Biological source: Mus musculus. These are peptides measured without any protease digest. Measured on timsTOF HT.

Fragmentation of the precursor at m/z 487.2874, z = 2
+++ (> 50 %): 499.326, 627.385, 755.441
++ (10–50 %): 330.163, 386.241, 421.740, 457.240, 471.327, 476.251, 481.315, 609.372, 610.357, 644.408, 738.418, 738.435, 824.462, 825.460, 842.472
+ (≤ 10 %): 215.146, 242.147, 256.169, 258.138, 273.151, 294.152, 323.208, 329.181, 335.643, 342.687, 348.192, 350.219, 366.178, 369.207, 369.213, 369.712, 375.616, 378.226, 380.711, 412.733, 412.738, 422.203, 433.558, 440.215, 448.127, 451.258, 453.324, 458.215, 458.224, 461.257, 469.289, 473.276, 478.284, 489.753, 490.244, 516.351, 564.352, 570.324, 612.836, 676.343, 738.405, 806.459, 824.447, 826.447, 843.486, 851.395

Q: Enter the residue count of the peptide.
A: Number of residues: 9.

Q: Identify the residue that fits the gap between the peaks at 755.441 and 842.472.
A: The spacing of 87.031 matches serine (S), whose residue mass is 87.032.

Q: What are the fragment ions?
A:
mz,ion
386.24,b4
499.33,b5
627.39,b6
755.44,b7
378.23,b7²⁺
842.47,b8
421.74,b8²⁺
329.18,y3-H2O
330.16,y3-NH3
457.24,y4-H2O
458.22,y4-NH3
570.32,y5-H2O
369.21,b4-NH3
481.32,b5-H2O
609.37,b6-H2O
610.36,b6-NH3
738.42,b7-NH3
369.71,b7-NH3²⁺
824.46,b8-H2O
412.73,b8-H2O²⁺
471.33,a5
478.28,prec-H2O²⁺

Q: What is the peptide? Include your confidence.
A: KGSLLQQSL - 99%

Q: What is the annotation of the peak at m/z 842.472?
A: It is b8 at m/z 842.472: the first 8 residues (KGSLLQQS), charge 1+.

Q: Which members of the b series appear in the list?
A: b4, b5, b6, b7 and b8.